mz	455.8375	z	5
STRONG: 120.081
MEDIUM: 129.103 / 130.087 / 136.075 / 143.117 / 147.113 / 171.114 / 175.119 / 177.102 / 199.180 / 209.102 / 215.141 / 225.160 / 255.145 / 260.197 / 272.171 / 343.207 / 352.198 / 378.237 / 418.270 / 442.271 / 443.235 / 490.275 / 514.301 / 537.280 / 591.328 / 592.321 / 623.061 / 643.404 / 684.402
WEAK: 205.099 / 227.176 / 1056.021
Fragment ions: 120.08: immonium F, 143.12: int. AV-CO, 171.11: int. AV, 175.12: y1+, 209.10: int. HA, 215.14: b2+, 255.15: y2-NH3+, 272.17: y2+, 343.21: y3+, 352.20: b3+, 490.28: y4+, 537.28: b5+, 591.33: y5+
Top hit: TIHNAVEIQHADNQLTFAPR [90%]
Modified residues: none | Chemical formula: C99H155N31O31 | Explained intensity: 51% | Backbone bonds with an ion: 8 of 19 | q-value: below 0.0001 | From protein: Large ribosomal subunit protein uL6 (rplF, B4F1J9) | Residues: 36-55 | Measured neutral mass: 2274.151 Da | Order not fixed by the main ion series: T1-I2, N4-A5, V6-L15

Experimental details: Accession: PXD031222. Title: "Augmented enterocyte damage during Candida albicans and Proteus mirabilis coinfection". Organisms in this study: Candida albicans and Proteus mirabilis HI4320. Recorded for this sample: strain: HI4320; medium: KBM cell culture medium; treatment: none (unconditioned medium); time: 5 h. Proteins were cut into peptides with trypsin. Which instrument? Q Exactive HF.